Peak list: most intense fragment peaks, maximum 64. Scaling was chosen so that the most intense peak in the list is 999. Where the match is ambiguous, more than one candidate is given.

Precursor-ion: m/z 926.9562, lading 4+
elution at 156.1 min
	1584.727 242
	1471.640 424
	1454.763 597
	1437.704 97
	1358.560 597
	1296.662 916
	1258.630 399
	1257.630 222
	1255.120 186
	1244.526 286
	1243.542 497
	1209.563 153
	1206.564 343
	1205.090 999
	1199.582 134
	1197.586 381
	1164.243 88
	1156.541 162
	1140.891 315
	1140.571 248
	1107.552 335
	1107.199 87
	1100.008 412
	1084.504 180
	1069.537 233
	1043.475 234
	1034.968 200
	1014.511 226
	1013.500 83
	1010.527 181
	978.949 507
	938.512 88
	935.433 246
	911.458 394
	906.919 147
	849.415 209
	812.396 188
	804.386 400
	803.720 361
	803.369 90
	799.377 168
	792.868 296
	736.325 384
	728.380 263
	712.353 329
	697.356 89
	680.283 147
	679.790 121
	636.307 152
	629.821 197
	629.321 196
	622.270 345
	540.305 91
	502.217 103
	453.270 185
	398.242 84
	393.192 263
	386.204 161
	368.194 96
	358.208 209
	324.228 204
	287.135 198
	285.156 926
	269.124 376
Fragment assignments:
  269.124 b4-H2O
  287.135 b4
  324.228 PLL internal
  358.208 a5
  368.194 b5-H2O
  386.204 b5
  393.192 y3
  453.270 PLLE internal
  540.305 PLLES internal
  622.270 y11 2+
  636.307 y5
  679.790 y12 2+
  697.356 b14 2+
  736.325 y13 2+
  792.868 y14 2+
  799.377 y6
  803.720 y22 3+
  849.415 y15 2+
  906.919 y16 2+
  935.433 y17 2+
  978.949 y18 2+
  1034.968 y19-NH3 2+
  1043.475 y19 2+
  1084.504 b11
  1100.008 y20 2+
  1107.199 y30 3+
  1156.541 y21 2+
  1197.586 b12
  1205.090 y22 2+
  1243.542 y11
  1296.662 b13
  1358.560 y12
  1471.640 y13
  1584.727 y14
Proposed peptide: AGSAVDAFIDHLVPLLESGDIIIDGGNSEYKDSMR - 0.99
Mods: none
Molecular formula: C161H254N42O56S
Calculated monoisotopic mass: 3703.8040 Da
Source protein: 6-phosphogluconate dehydrogenase, decarboxylating (NEMVEDRAFT_v1g230495, A7SLT6)
Position in protein: 79-113
Taxon: Nematostella vectensis
Precursor neutral mass: 3703.796 Da
Order not fixed by the main ion series: A1-A4, D6-H11, G25-E29, K31-D32, S33-R35

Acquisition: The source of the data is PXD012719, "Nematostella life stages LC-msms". The sample material stems from Nematostella vectensis. The digesting enzyme was trypsin. Spectra from Q Exactive, fragmentation method HCD.